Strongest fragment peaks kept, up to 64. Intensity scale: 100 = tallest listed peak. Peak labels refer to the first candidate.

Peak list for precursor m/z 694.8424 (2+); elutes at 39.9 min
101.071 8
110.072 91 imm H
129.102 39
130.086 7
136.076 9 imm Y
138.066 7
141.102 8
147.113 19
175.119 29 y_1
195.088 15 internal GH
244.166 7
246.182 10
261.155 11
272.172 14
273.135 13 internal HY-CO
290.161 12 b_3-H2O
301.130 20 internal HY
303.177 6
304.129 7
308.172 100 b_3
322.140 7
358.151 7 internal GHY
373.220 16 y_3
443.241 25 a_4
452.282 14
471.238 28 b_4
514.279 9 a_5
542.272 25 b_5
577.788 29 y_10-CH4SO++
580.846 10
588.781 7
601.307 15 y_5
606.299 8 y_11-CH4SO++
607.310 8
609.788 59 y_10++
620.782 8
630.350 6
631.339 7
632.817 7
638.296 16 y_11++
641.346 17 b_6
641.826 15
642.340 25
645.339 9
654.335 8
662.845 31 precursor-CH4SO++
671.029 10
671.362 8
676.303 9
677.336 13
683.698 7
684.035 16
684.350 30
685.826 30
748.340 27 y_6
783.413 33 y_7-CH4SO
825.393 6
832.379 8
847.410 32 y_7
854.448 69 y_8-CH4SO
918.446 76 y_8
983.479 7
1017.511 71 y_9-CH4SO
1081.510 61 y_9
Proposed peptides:
1. LGHYAVM(ox)NNPTR (99%)
Calculated mass: 1387.6667 Da
Mass error: +2.6 ppm
Intensity explained: 69%
Bond coverage: 9 of 11
Precursor neutral mass: 1387.670 Da
Termini: one end was not made by the enzyme
Order taken from the database: P10-T11

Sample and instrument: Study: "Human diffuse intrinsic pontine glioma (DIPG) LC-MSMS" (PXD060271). The sample comes from Homo sapiens. Sample conditions: material: cells; extract: anti-Flag immunoprecipitation. The protease here was trypsin. The instrument was Q Exactive HF, and the fragmentation method was HCD.